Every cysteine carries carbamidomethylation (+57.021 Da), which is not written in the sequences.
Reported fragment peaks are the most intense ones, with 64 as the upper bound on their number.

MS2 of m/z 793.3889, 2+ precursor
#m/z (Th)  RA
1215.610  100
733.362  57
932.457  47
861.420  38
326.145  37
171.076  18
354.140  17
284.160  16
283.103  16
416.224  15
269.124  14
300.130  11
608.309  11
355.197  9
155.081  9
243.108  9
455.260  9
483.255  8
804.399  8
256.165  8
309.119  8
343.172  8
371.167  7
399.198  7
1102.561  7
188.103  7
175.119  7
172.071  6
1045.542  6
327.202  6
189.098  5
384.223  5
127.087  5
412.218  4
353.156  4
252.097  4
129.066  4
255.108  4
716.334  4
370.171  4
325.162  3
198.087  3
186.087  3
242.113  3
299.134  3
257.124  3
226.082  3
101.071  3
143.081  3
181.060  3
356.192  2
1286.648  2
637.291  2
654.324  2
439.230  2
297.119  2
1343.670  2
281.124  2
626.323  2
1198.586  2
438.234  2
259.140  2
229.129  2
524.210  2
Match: GANGAP[+15.9949]GIAGAP[+15.9949]GFP[+15.9949]GAR, probability 99%
Modified residues: oxidation on P6, oxidation on P12 and oxidation on P15 | Calculated mass: 1584.7645 Da | Precursor mass error: -0.8 ppm | Cleavages seen: 12 of 17 | Source protein: Collagen alpha-1(I) chain (Col1a1, P11087) | Taxon: Mus musculus | Stretches of unproven order: G1-A2, P12-F14, P15-A17
Fragment assignments: 1215.610: y13, 733.362: y7, 932.457: y10, 861.420: y9, 171.076: P[+15.9949]G internal, 354.140: b5-NH3, 284.160: P[+15.9949]GI internal, 283.103: b4-NH3, 416.224: y4, 300.130: b4, 608.309: y13^2, 355.197: AP[+15.9949]GI internal, 243.108: b3, 483.255: P[+15.9949]GIAGA internal, 804.399: y8, 343.172: a5, 371.167: b5, 399.198: y4-NH3, 1102.561: y12, 175.119: y1, 172.071: NG internal, 1045.542: y11, 412.218: P[+15.9949]GIAG internal, 353.156: b5-H2O, 129.066: b2, 716.334: y7-NH3, 186.087: AN internal, 242.113: GAP[+15.9949] internal, 299.134: GAP[+15.9949]G internal, 226.082: b3-NH3, 101.071: a2, 143.081: P[+15.9949]G-CO internal, 1286.648: y14, 637.291: b8-NH3, 654.324: b8, 1343.670: y15, 626.323: a8, 1198.586: y13-NH3, 229.129: y2-NH3, 524.210: b7-NH3

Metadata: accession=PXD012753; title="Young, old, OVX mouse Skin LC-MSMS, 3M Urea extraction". The sample analysed here came from Mus musculus. The study asks how far estrogen deprivation drives skin ageing by comparing mechanics and composition of skin from young, chronologically aged and ovariectomised mice. Skin proteins were extracted with urea and analysed by label-free LC-MS/MS proteomics. Sample conditions: material: ventral skin; extract: urea extraction. MS instrument: Q Exactive.